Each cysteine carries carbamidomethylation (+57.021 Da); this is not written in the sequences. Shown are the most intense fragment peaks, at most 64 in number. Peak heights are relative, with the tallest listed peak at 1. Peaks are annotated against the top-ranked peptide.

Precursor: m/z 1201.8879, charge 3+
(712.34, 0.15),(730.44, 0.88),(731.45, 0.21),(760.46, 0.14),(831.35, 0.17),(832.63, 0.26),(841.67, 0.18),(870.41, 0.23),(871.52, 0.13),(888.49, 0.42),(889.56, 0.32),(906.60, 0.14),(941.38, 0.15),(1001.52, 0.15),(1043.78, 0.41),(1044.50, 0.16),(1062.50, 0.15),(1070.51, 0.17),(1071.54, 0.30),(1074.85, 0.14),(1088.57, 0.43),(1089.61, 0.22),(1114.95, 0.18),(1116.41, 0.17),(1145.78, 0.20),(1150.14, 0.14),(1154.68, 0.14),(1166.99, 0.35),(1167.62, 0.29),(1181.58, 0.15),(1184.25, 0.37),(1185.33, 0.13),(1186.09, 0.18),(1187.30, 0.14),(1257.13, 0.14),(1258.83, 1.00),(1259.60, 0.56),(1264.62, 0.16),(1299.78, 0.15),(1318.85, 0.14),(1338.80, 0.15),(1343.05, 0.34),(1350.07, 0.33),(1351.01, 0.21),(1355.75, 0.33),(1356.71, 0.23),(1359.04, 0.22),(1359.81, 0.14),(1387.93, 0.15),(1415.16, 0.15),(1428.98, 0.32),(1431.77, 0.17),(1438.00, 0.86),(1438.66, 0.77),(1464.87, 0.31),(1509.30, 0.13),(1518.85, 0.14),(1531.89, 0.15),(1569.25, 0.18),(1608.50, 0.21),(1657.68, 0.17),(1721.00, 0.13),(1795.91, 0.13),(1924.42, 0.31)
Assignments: 712.34 -> y6-H2O | 730.44 -> y6 | 731.45 -> y6 isotope | 831.35 -> y7 | 841.67 -> y15^2 | 870.41 -> y8-H2O | 871.52 -> y8-H2O isotope | 888.49 -> y8 | 941.38 -> y17^2 | 1001.52 -> y9 | 1043.78 -> b18^2 | 1070.51 -> y10-H2O | 1088.57 -> y10 | 1089.61 -> y10 isotope | 1145.78 -> y20^2 | 1258.83 -> b22^2 | 1338.80 -> y13-NH3 | 1355.75 -> y13 | 1356.71 -> y13 isotope | 1359.04 -> b24^2 | 1428.98 -> b26-H2O^2 | 1438.00 -> b26^2 | 1518.85 -> y14 | 1721.00 -> y31^2
Match: YETGPEPEPLSNYMDAQYYGPISIGTPPQNFK (prob. 90%)
Modifications: none
Theoretical neutral mass: 3602.6552 Da
Share of listed intensity explained: 46%
Bonds covered: 11 of 31
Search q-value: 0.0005
Measured neutral mass: 3602.642 Da

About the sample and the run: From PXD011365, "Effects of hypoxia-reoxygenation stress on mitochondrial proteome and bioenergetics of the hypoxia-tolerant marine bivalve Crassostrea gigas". In terms of species, the sample is from Magallana gigas. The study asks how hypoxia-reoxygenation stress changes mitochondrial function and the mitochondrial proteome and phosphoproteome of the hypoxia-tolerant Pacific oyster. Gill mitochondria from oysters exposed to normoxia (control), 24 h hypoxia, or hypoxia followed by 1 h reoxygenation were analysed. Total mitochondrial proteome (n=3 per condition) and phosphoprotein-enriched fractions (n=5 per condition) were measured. Proteins were subjected to digestion with trypsin. Low-resolution MS/MS; allow 0.5 m/z on fragment masses.